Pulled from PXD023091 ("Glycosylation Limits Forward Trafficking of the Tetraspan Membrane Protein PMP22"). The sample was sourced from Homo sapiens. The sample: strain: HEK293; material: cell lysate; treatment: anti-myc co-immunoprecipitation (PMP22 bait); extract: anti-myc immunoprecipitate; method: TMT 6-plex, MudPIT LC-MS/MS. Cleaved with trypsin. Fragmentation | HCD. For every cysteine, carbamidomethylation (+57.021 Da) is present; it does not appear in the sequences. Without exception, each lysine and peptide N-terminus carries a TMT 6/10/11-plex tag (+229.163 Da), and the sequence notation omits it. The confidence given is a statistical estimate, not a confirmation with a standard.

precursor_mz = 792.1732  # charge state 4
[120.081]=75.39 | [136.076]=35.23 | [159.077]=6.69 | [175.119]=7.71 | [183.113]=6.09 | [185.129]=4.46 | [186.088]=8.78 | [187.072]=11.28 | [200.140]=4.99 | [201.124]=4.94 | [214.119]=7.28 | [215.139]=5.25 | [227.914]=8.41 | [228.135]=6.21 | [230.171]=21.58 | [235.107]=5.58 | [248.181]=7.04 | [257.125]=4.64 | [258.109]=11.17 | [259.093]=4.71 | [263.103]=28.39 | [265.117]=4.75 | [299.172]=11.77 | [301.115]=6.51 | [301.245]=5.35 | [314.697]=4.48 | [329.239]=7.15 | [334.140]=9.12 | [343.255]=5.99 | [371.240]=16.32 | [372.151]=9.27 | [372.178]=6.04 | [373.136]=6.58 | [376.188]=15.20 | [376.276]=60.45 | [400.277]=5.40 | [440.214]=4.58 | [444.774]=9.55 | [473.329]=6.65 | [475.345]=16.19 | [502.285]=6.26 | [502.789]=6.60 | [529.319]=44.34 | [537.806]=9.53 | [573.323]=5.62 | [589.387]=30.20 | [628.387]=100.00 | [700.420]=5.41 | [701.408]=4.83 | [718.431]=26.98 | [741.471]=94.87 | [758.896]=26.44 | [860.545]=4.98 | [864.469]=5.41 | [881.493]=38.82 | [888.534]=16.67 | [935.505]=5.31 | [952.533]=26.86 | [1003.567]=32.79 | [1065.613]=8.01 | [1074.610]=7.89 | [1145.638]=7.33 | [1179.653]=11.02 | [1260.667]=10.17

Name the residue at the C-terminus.
Lysine [K].

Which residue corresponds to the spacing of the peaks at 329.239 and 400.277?
The two peaks differ by 71.038; this matches alanine (A), residue mass 71.037.

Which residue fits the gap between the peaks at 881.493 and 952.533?
Spacing 71.040 -> alanine (A), residue mass 71.037.

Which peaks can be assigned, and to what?
- y1 +K, 376.276
- y2 +V, 475.345
- y3 +N, 589.387
- y4 +E, 718.431
- y5 +Y, 881.493
- y6 +A, 952.533
- y7 +L, 1065.613
- y8 +N, 1179.653
- b1 +V, 329.239
- b2 +A, 400.277
- b3 +E, 529.319
- b4 +V, 628.387
- b5 +L, 741.471
- b6 +F, 888.534
- b7 +D, 1003.567
- b8 +A, 1074.610
- b9 +A, 1145.638
- b10 +D, 1260.667
- y4-H2O, 700.420
- y4-NH3, 701.408
- y5-NH3, 864.469
- y6-NH3, 935.505
- a1, 301.245
- a6, 860.545
- internal-DA-CO, 159.077
- internal-AI, 185.129
- internal-AN, 186.088
- internal-DA, 187.072
- internal-NL-CO, 200.140
- internal-VN, 214.119
- internal-NL, 228.135
- internal-AY, 235.107
- internal-ANA, 257.125
- internal-DAA, 258.109
- internal-EE, 259.093
- internal-FD, 263.103
- internal-NAI, 299.172
- internal-DAN, 301.115
- internal-FDA, 334.140
- internal-ADAN, 372.151
- internal-IEE, 372.178
- internal-DAAD, 373.136
- internal-LFD, 376.188
- Imm-F, 120.081
- Imm-Y, 136.076
- tag ion, 230.171

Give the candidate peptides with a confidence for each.
VAEVLFDAADANAIEEVNLAYENVK 99%

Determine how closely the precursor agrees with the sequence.
Expected m/z 792.1735; deviation -0.3 ppm.